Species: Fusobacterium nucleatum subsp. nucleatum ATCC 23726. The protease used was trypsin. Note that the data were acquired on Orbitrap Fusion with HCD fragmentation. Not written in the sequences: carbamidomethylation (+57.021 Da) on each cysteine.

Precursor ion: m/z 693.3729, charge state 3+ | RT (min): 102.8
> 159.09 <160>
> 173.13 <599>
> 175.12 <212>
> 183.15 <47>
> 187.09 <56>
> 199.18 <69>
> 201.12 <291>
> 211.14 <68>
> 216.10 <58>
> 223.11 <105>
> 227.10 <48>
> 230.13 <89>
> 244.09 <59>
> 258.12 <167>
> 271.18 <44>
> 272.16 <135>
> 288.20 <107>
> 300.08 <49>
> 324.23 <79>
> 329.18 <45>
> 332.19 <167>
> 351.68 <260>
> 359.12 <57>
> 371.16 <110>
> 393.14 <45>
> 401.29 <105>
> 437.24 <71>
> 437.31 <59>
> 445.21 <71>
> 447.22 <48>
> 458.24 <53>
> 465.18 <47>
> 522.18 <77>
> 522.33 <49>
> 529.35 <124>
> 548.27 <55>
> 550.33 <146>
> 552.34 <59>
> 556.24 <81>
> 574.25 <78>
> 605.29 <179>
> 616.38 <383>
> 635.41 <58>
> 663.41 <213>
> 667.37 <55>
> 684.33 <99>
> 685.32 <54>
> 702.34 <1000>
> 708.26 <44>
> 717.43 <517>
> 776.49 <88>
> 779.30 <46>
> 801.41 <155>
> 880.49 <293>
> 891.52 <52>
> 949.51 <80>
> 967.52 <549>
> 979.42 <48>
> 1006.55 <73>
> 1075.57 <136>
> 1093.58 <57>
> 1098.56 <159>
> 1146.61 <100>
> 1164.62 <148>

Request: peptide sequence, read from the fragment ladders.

The precursor m/z of 693.3729 at charge 3+ translates to a neutral mass of 2077.097 Da.

Reading the y ions from the C-terminus, with water plus a proton (19.018) as the start:
y? 332.19: +313.17 = a gap that this step does not resolve
y? 447.22: +115.03 = D
y? 548.27: +101.05 = T
y? 605.29: +57.02 = G
y? 702.34: +97.05 = P
y? 801.41: +99.07 = V
What remains between the final y ion and the whole peptide (MH+)? 1276.69 = a gap that this step does not resolve

From a start of one proton (1.007), the b ions read from the N-terminal end:
b2 211.14: +210.13 = a gap, perhaps L/I + P
b4 437.24: +226.10 = a gap, perhaps E + P
b5 550.33: +113.09 = L/I
b6 663.41: +113.08 = L/I
b7 776.49: +113.08 = L/I
b8 891.52: +115.03 = D
b9 1006.55: +115.03 = D
b10 1093.58: +87.03 = S
b11 1164.62: +71.04 = A

Across the two ladders, b 1164.62 to the complement of y 801.41: 113.08 = L/I

These singly charged ions give only part of the sequence: <210.13><226.10>LLLDDSALVPGTD<313.17>. Read L as L or I.

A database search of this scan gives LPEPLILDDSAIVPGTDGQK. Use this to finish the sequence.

- LP: calculated 210.137, observed 210.13
- EP: calculated 226.095, observed 226.10
- GQK: calculated 313.175, observed 313.17
Total: 2077.094 Da calculated, 2077.097 Da from the precursor.

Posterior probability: 0.99
Explained peaks:
ion	m/z
y3 +GQK	332.19
y4 +D	447.22
y5 +T	548.27
y6 +G	605.29
y7 +P	702.34
y7²⁺	351.68
y8 +V	801.41
b2 +LP	211.14
b4 +EP	437.24
b5 +L	550.33
b6 +I	663.41
b7 +L	776.49
b8 +D	891.52
b9 +D	1006.55
b10 +S	1093.58
b11 +A	1164.62
y7-H2O	684.33
y10-H2O	967.52
b10-H2O	1075.57
b11-H2O	1146.61
a2	183.15
a5	522.33
a6	635.41
internal-PE	227.10
internal-PLI	324.23
internal-PGTD	371.16
internal-PLIL	437.31
internal-PLILD	552.34
internal-PGTDGQ	556.24
internal-PLILDD	667.37
Probably co-isolated: TVAWYDNEMSYTSQLIR/3 at m/z 693.00, with y1 175.12, b2 201.12, b3 272.16, y2 288.20, y3 401.29, b4 458.24, y4 529.35, y5 616.38, y6 717.43, y7 880.49, b8 979.42, y9 1098.56